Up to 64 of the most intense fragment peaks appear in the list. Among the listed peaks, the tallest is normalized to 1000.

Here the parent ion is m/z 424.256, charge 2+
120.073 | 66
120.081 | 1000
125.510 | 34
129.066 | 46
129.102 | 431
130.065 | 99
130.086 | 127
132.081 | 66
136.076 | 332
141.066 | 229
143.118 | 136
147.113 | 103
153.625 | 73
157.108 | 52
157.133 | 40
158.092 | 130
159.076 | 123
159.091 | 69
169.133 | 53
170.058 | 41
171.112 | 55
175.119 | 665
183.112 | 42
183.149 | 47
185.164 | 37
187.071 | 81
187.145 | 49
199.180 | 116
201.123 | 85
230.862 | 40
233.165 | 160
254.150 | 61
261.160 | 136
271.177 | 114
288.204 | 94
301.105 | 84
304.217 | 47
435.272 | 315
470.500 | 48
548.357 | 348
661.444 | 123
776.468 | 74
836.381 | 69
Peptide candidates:
  AVELFLR [high]
Modifications: none
Elemental formula: C40H66N10O10
Calculated mass: 846.4963 Da
Backbone bonds with an ion: 6 of 6
Residues whose order the peaks leave open: none
Identified fragments: imm F (120.081) | y1 (175.119) | y4 (548.357) | y3 (435.272) | internal-LF-CO (233.165) | a2 (143.118) | internal-LF (261.160) | y1-NH3 (158.092) | y2-NH3 (271.177) | y2 (288.204) | y6 (776.468) | b2 (171.112) | y1-H2O (157.108)

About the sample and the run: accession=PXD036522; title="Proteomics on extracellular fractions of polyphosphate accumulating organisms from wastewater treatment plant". The protease here was trypsin. Precursors were fragmented using HCD; instrument: Q Exactive.